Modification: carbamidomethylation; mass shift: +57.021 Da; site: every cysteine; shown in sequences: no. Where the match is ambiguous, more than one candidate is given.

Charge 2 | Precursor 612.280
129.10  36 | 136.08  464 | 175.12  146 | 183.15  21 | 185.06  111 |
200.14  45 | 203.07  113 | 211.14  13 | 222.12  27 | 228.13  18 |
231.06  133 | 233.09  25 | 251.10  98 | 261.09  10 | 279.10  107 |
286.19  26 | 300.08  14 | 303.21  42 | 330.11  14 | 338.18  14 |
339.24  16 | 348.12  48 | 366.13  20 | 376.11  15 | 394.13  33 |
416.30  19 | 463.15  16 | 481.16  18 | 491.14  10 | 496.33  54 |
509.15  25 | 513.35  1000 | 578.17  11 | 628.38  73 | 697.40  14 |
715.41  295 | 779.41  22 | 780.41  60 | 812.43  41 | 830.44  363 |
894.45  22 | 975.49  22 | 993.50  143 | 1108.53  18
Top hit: DDYDSDPIKR
Estimated probability: 99%
Other possibilities: none
Mods: none; Chemical formula: C51H78N14O21; Theoretical neutral mass: 1222.5466 Da; Bond coverage: 9 of 9; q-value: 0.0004; Source protein: C3H1-type domain-containing protein (CELE_Y53G8AR.9, Q9N3F7); Protein positions: 228-237; Taxon: Caenorhabditis elegans; Measured neutral mass: 1222.545 Da; Cleavage: one end was not made by the enzyme; Residues whose order the peaks leave open: none
Annotated peaks: imm Y (136.08), y1 (175.12), PI-CO internal (183.15), a2 (203.07), PI internal (211.14), b2 (231.06), DY-CO internal (251.10), DY internal (279.10), y2-NH3 (286.19), y2 (303.21), PIK internal (339.24), a3 (366.13), b3-H2O (376.11), b3 (394.13), y3 (416.30), a4 (481.16), b4-H2O (491.14), y4-NH3 (496.33), b4 (509.15), y4 (513.35), b5-H2O (578.17), y5 (628.38), y6-H2O (697.40), y6 (715.41), y7-H2O (812.43), y7 (830.44), y8-H2O (975.49), y8 (993.50), y9 (1108.53)

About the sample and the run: Species sampled: Caenorhabditis elegans. The study asks whether the disordered C-terminal domain of the synaptonemal complex protein SYP-4 carries phosphorylation sites that regulate meiotic crossovers in C. elegans. HA-tagged SYP-4 was immunoprecipitated from meiotic nuclei of synchronised young adults (three biological replicates; two trypsin-digested, one chymotrypsin-digested) and analysed for phosphosites. There are no treatment or genotype comparisons. The sample: strain: syp-4::ha(ie29); gfp::cosa-1(meIs8); genotype: HA-tagged SYP-4, GFP-tagged COSA-1; material: meiotic nuclei from germline; time: young adult (48 hours after L1); medium: peptone-enriched nematode growth medium with E. coli OP50; treatment: bait: anti-HA antibody (SYP-4::HA); extract: anti-HA immunoprecipitation, in-gel digestion. The peptides come from proteins digested with chymotrypsin.